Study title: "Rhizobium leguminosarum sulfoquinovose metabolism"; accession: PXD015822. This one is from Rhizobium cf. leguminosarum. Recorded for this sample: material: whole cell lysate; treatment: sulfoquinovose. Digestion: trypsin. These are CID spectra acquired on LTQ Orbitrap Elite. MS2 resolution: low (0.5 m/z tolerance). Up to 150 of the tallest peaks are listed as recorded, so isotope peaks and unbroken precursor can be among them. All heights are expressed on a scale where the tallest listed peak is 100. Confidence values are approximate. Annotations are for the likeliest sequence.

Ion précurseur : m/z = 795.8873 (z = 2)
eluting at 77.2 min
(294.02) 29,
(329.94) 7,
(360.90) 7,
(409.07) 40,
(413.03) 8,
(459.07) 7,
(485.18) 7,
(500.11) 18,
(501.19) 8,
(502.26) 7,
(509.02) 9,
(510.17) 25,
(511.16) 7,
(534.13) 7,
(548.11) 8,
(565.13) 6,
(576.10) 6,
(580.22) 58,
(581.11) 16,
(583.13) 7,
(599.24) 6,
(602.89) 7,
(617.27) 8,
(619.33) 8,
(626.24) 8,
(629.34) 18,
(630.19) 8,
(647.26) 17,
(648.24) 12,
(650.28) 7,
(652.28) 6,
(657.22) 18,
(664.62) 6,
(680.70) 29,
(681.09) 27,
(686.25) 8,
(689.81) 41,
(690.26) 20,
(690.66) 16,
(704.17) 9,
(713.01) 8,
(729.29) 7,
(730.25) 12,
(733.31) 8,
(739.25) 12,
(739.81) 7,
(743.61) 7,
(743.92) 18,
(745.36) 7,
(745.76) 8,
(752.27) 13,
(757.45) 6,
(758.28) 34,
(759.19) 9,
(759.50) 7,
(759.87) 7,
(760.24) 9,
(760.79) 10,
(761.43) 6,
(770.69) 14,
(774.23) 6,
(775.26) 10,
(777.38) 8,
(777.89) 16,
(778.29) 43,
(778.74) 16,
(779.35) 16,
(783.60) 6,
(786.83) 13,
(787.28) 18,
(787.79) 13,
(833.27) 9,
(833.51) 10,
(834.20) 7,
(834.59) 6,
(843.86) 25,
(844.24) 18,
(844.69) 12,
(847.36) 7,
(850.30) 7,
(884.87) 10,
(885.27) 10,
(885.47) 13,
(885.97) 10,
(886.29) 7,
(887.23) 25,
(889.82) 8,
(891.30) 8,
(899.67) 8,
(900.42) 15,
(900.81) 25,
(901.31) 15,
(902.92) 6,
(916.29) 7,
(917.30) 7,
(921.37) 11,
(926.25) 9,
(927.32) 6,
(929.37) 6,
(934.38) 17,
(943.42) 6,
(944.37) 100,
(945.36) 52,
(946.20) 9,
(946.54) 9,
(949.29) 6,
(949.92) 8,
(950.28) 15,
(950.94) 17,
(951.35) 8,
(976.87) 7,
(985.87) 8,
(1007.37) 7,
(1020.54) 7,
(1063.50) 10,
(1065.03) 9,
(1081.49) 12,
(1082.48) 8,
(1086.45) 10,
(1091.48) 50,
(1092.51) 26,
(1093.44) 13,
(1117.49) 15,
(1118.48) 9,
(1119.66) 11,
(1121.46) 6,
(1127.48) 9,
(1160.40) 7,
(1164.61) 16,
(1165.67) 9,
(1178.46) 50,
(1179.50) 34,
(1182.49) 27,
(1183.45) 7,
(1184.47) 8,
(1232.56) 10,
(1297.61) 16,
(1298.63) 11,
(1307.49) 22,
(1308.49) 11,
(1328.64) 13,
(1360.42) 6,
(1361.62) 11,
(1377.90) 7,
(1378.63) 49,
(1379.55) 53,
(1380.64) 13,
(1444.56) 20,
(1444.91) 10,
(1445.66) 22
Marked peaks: 294.02 y2+ +FK; 409.07 y3+ +N[Deamidated]; 510.17 y4+ +T; 657.22 y5+ +F; 758.28 y6+ +T; 887.23 y7+ +E; 944.37 y8+ +G; 1091.48 y9+ +F; 1178.46 y10+ +S; 1307.49 y11+ +E; 1378.63 y12+ +A; 689.81 y12++; 739.25 y13++ +V; 413.03 b4+; 500.11 b5+ +S; 647.26 b6+ +F; 833.27 b8+ +GE; 934.38 b9+ +T; 1081.49 b10+ +F; 1182.49 b11+ +T; 1297.61 b12+ +N[Deamidated]; 1444.56 b13+ +F; 1160.40 y10-H2O+; 629.34 b6-H2O+; 686.25 b7-H2O+; 916.29 b9-H2O+; 1063.50 b10-H2O+; 619.33 a6+; 786.83 p-H2O++; 501.19 b5+ 13C; 511.16 y4+ 13C; 759.19 y6+ 13C; 945.36 y8+ 13C; 1082.48 b10+ 13C; 1092.51 y9+ 13C; 1179.50 y10+ 13C; 1183.45 b11+ 13C; 1298.63 b12+ 13C; 1308.49 y11+ 13C; 1379.55 y12+ 13C
Likeliest peptide: IVAESFGETFTN[Deamidated]FK
Probability correct: 99%
Next best: none
Monoisotopic mass: 1589.7613 Da | Mass error: -0.8 ppm | Bond coverage: 13 of 13 | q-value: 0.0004 | Precursor neutral mass: 1589.760 Da | Order not shown by the fragments: none